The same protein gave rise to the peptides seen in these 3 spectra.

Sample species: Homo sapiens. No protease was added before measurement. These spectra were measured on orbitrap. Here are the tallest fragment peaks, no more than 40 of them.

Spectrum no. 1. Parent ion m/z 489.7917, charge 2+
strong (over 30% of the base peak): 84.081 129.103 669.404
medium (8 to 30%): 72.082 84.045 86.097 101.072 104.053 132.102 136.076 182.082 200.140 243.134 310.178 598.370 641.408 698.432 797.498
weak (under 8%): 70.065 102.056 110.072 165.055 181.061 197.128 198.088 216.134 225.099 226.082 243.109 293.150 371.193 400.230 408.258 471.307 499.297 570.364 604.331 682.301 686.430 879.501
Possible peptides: {"VGSRVVAKY": "very strong"}
Matched peaks:
72.082  immonium V
84.081  immonium K-NH3
129.103  a2+
136.076  immonium Y
182.082  y1+
200.140  AK internal
216.134  a3+
293.150  y2-NH3+
310.178  y2+
400.230  b4+
471.307  a5+
499.297  b5+
598.370  b6+
641.408  a7+
669.404  b7+
797.498  b8+
879.501  y8+

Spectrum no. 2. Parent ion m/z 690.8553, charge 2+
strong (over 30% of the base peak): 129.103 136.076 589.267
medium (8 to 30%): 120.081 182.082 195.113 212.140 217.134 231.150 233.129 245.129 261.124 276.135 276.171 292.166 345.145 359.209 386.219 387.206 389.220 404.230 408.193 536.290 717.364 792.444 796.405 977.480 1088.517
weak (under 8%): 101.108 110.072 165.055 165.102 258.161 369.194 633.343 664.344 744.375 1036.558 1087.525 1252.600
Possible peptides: {"KFQPYKPFYY": "very strong"}
Matched peaks:
101.108  a1+
120.081  immonium F
136.076  immonium Y
182.082  y1+
217.134  PF-CO internal
233.129  PY-CO internal
245.129  PF internal
258.161  b2-H2O+
261.124  PY internal
276.135  FQ internal
276.171  b2+
292.166  YK internal
345.145  y2+
386.219  b3-H2O+
387.206  b3-NH3+
389.220  PYK internal
404.230  b3+
408.193  PFY internal
536.290  YKPF internal
589.267  y4+
633.343  PYKPF internal
664.344  b5+
717.364  y5+
792.444  b6+
796.405  PYKPFY internal
977.480  y7+
1036.558  b8+
1088.517  y8-NH3+
1252.600  y9+

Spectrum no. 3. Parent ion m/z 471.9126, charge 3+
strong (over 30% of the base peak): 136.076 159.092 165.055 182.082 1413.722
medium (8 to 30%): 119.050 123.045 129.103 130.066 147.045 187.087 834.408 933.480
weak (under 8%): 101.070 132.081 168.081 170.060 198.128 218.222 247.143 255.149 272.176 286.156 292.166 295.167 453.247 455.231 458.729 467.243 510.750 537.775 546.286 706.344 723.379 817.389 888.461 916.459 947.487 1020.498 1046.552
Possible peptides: {"KYKDGNQVWLY": "very strong"}
Matched peaks:
101.070  immonium Q
136.076  immonium Y
159.092  immonium W
182.082  y1+
286.156  VW internal
292.166  b2+
295.167  y2+
458.729  b8-NH3++
467.243  b8++
706.344  b6+
817.389  b7-NH3+
834.408  b7+
916.459  b8-NH3+
933.480  b8+
1413.722  p+

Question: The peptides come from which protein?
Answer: Histone-lysine N-methyltransferase SETDB1 (SETDB1, Q15047).

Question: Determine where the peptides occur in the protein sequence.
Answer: VGSRVVAKY (260-268), KYKDGNQVWLY (267-277), KFQPYKPFYY (669-678).

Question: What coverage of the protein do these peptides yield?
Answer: The peptides include 28 of the 1291 residues of the protein (2%).